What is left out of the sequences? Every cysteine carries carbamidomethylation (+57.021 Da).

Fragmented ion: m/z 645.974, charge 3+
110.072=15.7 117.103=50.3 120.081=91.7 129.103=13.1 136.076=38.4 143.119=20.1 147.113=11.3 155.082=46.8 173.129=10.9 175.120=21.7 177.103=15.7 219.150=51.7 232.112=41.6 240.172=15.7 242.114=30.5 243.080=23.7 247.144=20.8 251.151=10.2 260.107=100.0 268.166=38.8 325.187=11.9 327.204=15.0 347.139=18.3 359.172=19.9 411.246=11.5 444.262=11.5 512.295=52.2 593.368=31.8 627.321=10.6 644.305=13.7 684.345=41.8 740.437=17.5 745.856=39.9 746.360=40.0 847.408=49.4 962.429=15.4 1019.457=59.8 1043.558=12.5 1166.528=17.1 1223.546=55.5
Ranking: {"VCVSPGIGFGDYGDTHVR": "almost certain"}
Molecular formula: C84H126N24O27S; Calculated monoisotopic mass: 1934.8945 Da; Matched intensity: 72%; Observed mass: 1934.900 Da; Order not shown by the fragments: V1-C2, P5-I7, H16-V17
Explained peaks:
110.072=15.7[H immonium] 117.103=50.3[n/a] 120.081=91.7[F immonium] 129.103=13.1[n/a] 136.076=38.4[Y immonium] 143.119=20.1[n/a] 147.113=11.3[n/a] 155.082=46.8[internal PG] 173.129=10.9[n/a] 175.120=21.7[y(1)] 177.103=15.7[n/a] 219.150=51.7[n/a] 232.112=41.6[a(2)] 240.172=15.7[n/a] 242.114=30.5[internal SPG] 243.080=23.7[n/a] 247.144=20.8[n/a] 251.151=10.2[n/a] 260.107=100.0[b(2)] 268.166=38.8[internal PGI] 325.187=11.9[internal PGIG] 327.204=15.0[n/a] 347.139=18.3[internal CVS] 359.172=19.9[b(3)] 411.246=11.5[y(3)] 444.262=11.5[n/a] 512.295=52.2[y(4)] 593.368=31.8[n/a] 627.321=10.6[y(5)] 644.305=13.7[n/a] 684.345=41.8[y(6)] 740.437=17.5[n/a] 745.856=39.9[y(14)++] 746.360=40.0[y(14)++ 13C] 847.408=49.4[y(7)] 962.429=15.4[y(8)] 1019.457=59.8[y(9)] 1043.558=12.5[n/a] 1166.528=17.1[y(10)] 1223.546=55.5[y(11)]

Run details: Enzymatic digestion was performed using trypsin. Instrument used: Q Exactive HF. Fragmentation used: HCD.